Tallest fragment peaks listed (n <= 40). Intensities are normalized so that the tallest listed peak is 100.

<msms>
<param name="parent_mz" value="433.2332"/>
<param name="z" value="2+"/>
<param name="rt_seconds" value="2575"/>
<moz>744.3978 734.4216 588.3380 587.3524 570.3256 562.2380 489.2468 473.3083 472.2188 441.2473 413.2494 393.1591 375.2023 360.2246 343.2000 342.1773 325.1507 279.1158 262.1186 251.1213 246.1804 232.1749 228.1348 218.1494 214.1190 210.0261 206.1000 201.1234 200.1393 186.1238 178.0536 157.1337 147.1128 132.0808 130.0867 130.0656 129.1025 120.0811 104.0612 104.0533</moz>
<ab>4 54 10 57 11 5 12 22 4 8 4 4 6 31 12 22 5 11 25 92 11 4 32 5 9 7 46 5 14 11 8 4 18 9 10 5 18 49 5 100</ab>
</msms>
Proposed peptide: MFNINVK, probability 99%
Elemental formula: C39H64N10O10S; Calculated monoisotopic mass: 864.4528 Da; Error: -1.1 ppm; Backbone bonds with an ion: 6 of 6; Precursor neutral mass: 864.452 Da; Residues the ladder does not order: none
Peak labels:
147.1128 → y1
246.1804 → y2
360.2246 → y3
473.3083 → y4
587.3524 → y5
734.4216 → y6
279.1158 → b2
393.1591 → b3
129.1025 → y1-H2O
130.0867 → y1-NH3
343.2000 → y3-NH3
570.3256 → y5-NH3
251.1213 → a2
186.1238 → int(NV-CO)
200.1393 → int(NI-CO)
214.1190 → int(NV)
228.1348 → int(NI)
262.1186 → int(FN)
342.1773 → int(NIN)
375.2023 → int(FNI)
441.2473 → int(NINV)
489.2468 → int(FNIN)
104.0533 → immonium M
120.0811 → immonium F

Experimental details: Digestion was done with trypsin. Fragmentation by HCD; spectra measured on Q Exactive.